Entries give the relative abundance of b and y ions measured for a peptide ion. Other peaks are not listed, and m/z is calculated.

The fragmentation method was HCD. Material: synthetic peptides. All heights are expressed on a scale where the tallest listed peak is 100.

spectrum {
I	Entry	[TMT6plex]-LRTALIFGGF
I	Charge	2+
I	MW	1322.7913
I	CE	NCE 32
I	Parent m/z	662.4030
m/e	Int. [%]	annotation
166.086	55	y1+
223.108	45	y2+
280.129	26	y3+
343.254	3	b1+
392.766	26	b5++
427.198	32	y4+
449.308	74	b6++
499.355	4	b2+
522.842	94	b7++
540.282	4	y5+
551.353	95	b8++
579.863	100	b9++
600.403	1	b3+
671.440	7	b4+
784.524	36	b5+
897.608	73	b6+
981.552	5	y9+
1044.677	31	b7+
1101.698	20	b8+
1158.720	15	b9+
}

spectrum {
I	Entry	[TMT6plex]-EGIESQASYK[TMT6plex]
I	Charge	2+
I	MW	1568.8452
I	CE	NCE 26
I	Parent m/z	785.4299
m/e	Int. [%]	annotation
359.213	80	b1+
376.276	64	y1+
416.234	28	b2+
529.318	67	b3+
539.339	40	y2+
626.371	55	y3+
658.361	100	b4+
697.408	54	y4+
745.393	28	b5+
825.467	27	y5+
873.452	51	b6+
912.499	88	y6+
944.489	42	b7+
1031.521	30	b8+
1041.541	65	y7+
1194.584	31	b9+
1211.647	70	y9+
}

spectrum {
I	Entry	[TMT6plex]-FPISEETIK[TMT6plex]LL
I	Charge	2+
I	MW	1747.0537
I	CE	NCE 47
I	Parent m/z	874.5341
m/e	Int. [%]	annotation
132.102	2	y1+
377.239	100	b1+
474.291	19	b2+
587.375	12	b3+
602.444	28	y3+
674.407	8	b4+
715.528	7	y4+
803.450	8	b5+
816.576	5	y5+
932.493	12	b6+
945.618	3	y6+
1033.540	8	b7+
1074.661	1	y7+
1146.624	1	b8+
1161.693	4	y8+
1274.777	2	y9+
1371.830	2	y10+
}

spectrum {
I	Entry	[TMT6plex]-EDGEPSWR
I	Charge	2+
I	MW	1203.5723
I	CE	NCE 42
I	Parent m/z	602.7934
m/e	Int. [%]	annotation
175.119	100	y1+
359.213	25	b1+
361.198	14	y2+
448.230	3	y3+
474.240	53	b2+
531.261	29	b3+
545.283	96	y4+
660.304	84	b4+
674.326	1	y5+
731.347	52	y6+
757.357	8	b5+
844.389	17	b6+
846.374	11	y7+
}

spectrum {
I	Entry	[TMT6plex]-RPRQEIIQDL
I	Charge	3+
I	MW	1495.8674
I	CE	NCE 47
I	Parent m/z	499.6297
m/e	Int. [%]	annotation
132.102	22	y1+
193.639	2	b1++
247.129	6	y2+
320.216	11	b3++
384.246	20	b4++
386.271	7	b1+
448.767	100	b5++
505.309	19	b6++
561.851	7	b7++
625.880	2	b8++
896.526	2	b5+
1009.610	1	b6+
}

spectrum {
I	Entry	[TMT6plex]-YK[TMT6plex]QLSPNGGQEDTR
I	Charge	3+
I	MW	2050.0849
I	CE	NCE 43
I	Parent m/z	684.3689
m/e	Int. [%]	annotation
175.119	19	y1+
276.167	100	y2+
375.749	9	b2++
391.194	4	y3+
393.234	8	b1+
439.779	25	b3++
496.321	11	b4++
520.236	1	y4+
539.837	13	b5++
645.385	4	b7++
673.895	2	b8++
702.406	3	b9++
705.316	1	y6+
750.491	3	b2+
762.338	4	y7+
876.381	3	y8+
878.550	4	b3+
973.433	7	y9+
991.634	2	b4+
1060.465	3	y10+
1078.666	1	b5+
1173.549	2	y11+
}

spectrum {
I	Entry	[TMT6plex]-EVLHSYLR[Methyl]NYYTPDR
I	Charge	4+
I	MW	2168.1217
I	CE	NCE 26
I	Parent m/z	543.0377
m/e	Int. [%]	annotation
175.119	23	y1+
194.103	2	y3++
244.627	1	y4++
354.716	42	b4++
359.213	4	b1+
387.199	11	y3+
398.232	17	b5++
414.578	1	b8+++
452.593	1	b9+++
458.281	17	b2+
479.763	2	b6++
488.246	7	y4+
506.947	7	b10+++
533.595	42	y12+++
549.770	2	y8++
561.302	9	b11+++
571.365	61	b3+
594.984	14	b12+++
604.313	3	y14+++
606.312	10	y9++
651.310	4	y5+
665.677	15	b14+++
687.844	22	y10++
731.360	100	y11++
759.917	3	b10++
799.889	14	y12++
841.449	5	b11++
891.972	4	b12++
}

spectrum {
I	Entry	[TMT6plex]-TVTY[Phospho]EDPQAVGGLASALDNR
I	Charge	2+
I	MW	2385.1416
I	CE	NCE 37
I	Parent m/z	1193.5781
m/e	Int. [%]	annotation
175.119	18	y1+
289.162	87	y2+
331.218	42	b1+
430.286	37	b2+
531.334	18	b3+
588.310	5	y5+
675.342	9	y6+
746.379	13	y7+
774.364	7	b4+
903.406	15	b5+
916.485	5	y9+
973.506	24	y10+
1018.433	78	b6+
1072.575	9	y11+
1143.612	14	y12+
1243.545	6	b8+
1314.582	8	b9+
1368.723	100	y14+
}

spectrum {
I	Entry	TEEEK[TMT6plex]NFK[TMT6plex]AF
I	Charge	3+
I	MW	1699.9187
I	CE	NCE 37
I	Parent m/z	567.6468
m/e	Int. [%]	annotation
166.086	44	y1+
231.098	67	b2+
237.123	12	y2+
360.140	13	b3+
423.724	5	b5++
594.381	100	y3+
606.879	42	y6++
671.400	36	y7++
732.909	16	b8++
735.922	93	y8++
741.450	45	y4+
800.443	14	y9++
846.441	8	b5+
855.493	50	y5+
960.484	8	b6+
}

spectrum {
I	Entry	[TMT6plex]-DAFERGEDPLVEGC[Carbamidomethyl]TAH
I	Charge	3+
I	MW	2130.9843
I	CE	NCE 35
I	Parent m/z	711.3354
m/e	Int. [%]	annotation
156.077	69	y1+
227.114	11	y2+
328.162	4	y3+
345.197	7	b1+
416.234	2	b2+
424.727	3	b5++
488.192	1	y4+
517.759	7	b7++
545.214	4	y5+
563.303	3	b3+
575.272	100	b8++
623.799	6	b9++
674.256	2	y6+
680.341	17	b10++
692.345	4	b4+
729.875	11	b11++
773.325	1	y7+
794.396	7	b12++
822.907	5	b13++
902.922	4	b14++
953.446	3	b15++
983.461	5	y9+
988.965	2	b16++
1149.537	5	b8+
}

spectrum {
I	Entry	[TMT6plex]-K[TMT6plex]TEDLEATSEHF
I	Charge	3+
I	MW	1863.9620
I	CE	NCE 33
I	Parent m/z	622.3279
m/e	Int. [%]	annotation
166.086	46	y1+
294.218	6	b1++
303.145	82	y2+
344.742	2	b2++
409.263	13	b3++
432.188	6	y3+
466.776	82	b4++
519.220	4	y4+
523.318	20	b5++
587.428	4	b1+
587.840	90	b6++
623.358	76	b7++
673.882	60	b8++
691.305	4	y6+
717.398	44	b9++
781.919	100	b10++
850.449	10	b11++
932.545	3	b4+
1174.672	4	b6+
}